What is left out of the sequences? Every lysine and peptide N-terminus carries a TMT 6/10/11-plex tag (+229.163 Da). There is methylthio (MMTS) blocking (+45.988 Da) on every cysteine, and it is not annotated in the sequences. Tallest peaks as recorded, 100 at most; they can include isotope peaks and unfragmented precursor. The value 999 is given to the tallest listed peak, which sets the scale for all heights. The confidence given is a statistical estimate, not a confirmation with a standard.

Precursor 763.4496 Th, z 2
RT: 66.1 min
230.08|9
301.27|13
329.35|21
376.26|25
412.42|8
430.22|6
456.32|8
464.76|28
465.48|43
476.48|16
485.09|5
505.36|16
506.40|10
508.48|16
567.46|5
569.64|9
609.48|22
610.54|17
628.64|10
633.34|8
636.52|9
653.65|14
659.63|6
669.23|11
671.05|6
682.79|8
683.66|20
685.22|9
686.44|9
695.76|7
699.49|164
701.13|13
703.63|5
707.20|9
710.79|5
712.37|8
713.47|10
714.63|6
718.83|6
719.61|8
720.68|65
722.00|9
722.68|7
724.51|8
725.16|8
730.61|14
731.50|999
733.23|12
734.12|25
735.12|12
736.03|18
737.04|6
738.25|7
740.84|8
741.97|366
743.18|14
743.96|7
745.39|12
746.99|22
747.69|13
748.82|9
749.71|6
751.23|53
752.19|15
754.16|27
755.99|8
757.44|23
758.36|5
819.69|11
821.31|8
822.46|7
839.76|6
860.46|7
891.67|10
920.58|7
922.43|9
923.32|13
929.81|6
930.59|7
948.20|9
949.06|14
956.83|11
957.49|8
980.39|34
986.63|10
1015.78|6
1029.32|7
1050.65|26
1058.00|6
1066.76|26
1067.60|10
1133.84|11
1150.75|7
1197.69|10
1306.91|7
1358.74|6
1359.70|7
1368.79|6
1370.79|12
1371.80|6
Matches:
- VM[+15.9949]PFVAM[+15.9949]IK (0.90)
Modifications: oxidation on M2 and oxidation on M7 | Theoretical neutral mass: 1524.8814 Da | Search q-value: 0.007 | Source protein: Leucine--tRNA ligase, cytoplasmic (LARS1, Q9P2J5) | Location: 989-997 | Precursor neutral mass: 1524.885 Da | Order taken from the database: P3-F4, V5-I8
Assigned peaks:
b1: 329.35
y1: 376.26
b4: 720.68
y7: 1050.65

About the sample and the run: This sample is of Homo sapiens origin. The study builds a cell-free 3D model of myxoid liposarcoma by decellularising patient-derived xenograft tumours grown in nude mice. Mass spectrometry characterised the protein composition of the scaffolds (four replicates), which were then repopulated with sarcoma cells with or without FUS::DDIT3 expression and studied by RNA sequencing. Conditions of this sample: material: decellularised tumour scaffold; clinical group: myxoid liposarcoma. Protein cleavage by trypsin. These are CID spectra acquired on Orbitrap Fusion. Fragment masses are of low resolution, good to about 0.5 m/z.